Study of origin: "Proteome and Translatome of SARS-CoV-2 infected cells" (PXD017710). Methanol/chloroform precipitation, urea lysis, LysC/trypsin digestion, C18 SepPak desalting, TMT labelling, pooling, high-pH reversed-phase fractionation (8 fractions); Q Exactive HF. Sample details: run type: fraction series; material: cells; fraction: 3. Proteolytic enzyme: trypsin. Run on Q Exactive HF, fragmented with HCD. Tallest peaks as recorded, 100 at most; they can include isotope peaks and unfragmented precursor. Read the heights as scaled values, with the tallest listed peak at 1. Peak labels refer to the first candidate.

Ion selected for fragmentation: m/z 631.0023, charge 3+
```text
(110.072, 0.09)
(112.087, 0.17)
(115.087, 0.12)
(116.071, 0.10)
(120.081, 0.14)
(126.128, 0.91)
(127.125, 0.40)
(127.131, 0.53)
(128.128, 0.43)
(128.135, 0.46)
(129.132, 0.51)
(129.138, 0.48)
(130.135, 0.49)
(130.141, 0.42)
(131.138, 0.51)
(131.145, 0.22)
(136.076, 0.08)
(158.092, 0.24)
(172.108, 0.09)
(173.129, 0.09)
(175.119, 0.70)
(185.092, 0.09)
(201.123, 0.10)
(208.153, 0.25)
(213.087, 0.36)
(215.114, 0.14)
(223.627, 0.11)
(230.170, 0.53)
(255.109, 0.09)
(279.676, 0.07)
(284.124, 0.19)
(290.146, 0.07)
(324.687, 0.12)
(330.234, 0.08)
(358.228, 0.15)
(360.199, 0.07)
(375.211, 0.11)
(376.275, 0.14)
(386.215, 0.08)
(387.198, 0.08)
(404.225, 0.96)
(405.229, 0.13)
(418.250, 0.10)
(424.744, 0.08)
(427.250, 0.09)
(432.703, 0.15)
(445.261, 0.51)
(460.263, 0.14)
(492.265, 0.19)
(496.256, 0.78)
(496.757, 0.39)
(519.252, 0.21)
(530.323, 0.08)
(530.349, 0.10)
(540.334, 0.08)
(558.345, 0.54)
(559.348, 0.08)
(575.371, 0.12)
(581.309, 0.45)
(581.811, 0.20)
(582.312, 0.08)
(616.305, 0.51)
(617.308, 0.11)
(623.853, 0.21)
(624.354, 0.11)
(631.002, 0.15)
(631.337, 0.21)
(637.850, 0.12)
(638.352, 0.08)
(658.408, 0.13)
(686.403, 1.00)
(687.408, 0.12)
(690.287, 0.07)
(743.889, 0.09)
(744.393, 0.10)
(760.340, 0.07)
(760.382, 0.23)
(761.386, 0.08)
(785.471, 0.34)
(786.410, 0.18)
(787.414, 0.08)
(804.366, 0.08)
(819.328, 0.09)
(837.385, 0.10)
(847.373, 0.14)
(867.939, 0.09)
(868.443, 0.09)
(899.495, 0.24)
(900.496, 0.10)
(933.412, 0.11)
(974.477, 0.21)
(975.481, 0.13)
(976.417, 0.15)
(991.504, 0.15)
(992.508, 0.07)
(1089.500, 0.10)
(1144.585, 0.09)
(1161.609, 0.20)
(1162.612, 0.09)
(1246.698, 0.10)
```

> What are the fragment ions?
m/z 686.403: b4
m/z 126.128: tag reporter
m/z 175.119: y1
m/z 558.345: b3
m/z 230.170: whole tag
m/z 127.131: tag reporter
m/z 445.261: b2
m/z 131.138: tag reporter
m/z 129.132: tag reporter
m/z 130.135: tag reporter
m/z 129.138: tag reporter
m/z 128.135: tag reporter
m/z 128.128: tag reporter
m/z 130.141: tag reporter
m/z 127.125: tag reporter
m/z 785.471: b5
m/z 158.092: y1-NH3
m/z 131.145: tag reporter
m/z 631.337: p+++ isotope
m/z 112.087: immonium R-NH3
m/z 432.703: y7++
m/z 358.228: b1
m/z 976.417: y8-NH3
m/z 631.002: p+++
m/z 847.373: y7-NH3
m/z 215.114: y3-NH3++
m/z 658.408: a4
m/z 687.408: b4 isotope
m/z 223.627: y3++
m/z 530.349: a3
m/z 1089.500: y9-NH3
m/z 427.250: b2-H2O
m/z 559.348: b3 isotope
m/z 540.334: b3-H2O
m/z 330.234: a1
m/z 290.146: y2
m/z 760.340: y6-NH3

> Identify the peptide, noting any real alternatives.
  [TMT6plex]-QSLQVIESAMERDR - firm
Probably mixed in: [TMT6plex]-FDREVDIGIPDATGR, charge 3, m/z 630.67; its peaks: y4 404.225, b2 492.265, y5 519.252, y6 616.305, y8 786.410, y9 899.495, b6 991.504, b8 1161.609